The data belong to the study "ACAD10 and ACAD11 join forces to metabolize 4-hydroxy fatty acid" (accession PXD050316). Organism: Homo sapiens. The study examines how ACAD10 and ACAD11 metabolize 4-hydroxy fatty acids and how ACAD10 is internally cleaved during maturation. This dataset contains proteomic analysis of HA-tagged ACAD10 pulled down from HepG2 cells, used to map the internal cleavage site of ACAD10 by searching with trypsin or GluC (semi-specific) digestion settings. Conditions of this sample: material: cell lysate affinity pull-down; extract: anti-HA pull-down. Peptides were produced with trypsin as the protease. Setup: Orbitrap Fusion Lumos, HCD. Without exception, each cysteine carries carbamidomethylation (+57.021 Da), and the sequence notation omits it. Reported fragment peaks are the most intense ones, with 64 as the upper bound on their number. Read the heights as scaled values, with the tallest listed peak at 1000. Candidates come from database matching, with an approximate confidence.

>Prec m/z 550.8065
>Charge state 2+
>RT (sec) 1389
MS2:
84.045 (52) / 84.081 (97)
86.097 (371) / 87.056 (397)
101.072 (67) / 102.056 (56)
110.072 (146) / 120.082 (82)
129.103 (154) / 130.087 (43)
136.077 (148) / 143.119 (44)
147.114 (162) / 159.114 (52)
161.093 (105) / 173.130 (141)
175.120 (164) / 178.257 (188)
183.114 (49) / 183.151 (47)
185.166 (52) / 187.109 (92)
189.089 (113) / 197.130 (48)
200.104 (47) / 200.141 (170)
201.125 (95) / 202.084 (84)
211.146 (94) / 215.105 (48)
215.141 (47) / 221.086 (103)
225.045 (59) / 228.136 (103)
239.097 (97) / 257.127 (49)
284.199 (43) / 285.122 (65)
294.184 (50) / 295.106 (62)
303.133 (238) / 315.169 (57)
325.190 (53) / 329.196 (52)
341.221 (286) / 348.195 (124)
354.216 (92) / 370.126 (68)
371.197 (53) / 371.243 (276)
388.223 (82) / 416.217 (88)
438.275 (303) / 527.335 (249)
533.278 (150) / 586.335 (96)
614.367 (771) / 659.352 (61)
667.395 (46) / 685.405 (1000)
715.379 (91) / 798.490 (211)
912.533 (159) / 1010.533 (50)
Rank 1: TSNLASGVPVR
Estimated probability: 99%
Mods: none
Matched intensity: 56%
Bond coverage: 7 of 10
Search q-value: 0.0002
Precursor neutral mass: 1099.598 Da
Order taken from the database: T1-S2, G7-V8, P9-V10
Matched peaks:
| m/z | ion |
|---|---|
| 86.097 | imm(L/I) |
| 87.056 | imm(N) |
| 161.093 | a2 |
| 175.120 | y1 |
| 189.089 | b2 |
| 197.130 | internal-VP |
| 200.141 | internal-NL-CO |
| 202.084 | internal-SN |
| 228.136 | internal-NL |
| 285.122 | b3-H2O |
| 303.133 | b3 |
| 315.169 | internal-SNL |
| 354.216 | y3-NH3 |
| 371.243 | y3 |
| 388.223 | a4 |
| 416.217 | b4 |
| 527.335 | y5 |
| 614.367 | y6 |
| 667.395 | y7-H2O |
| 685.405 | y7 |
| 798.490 | y8 |
| 912.533 | y9 |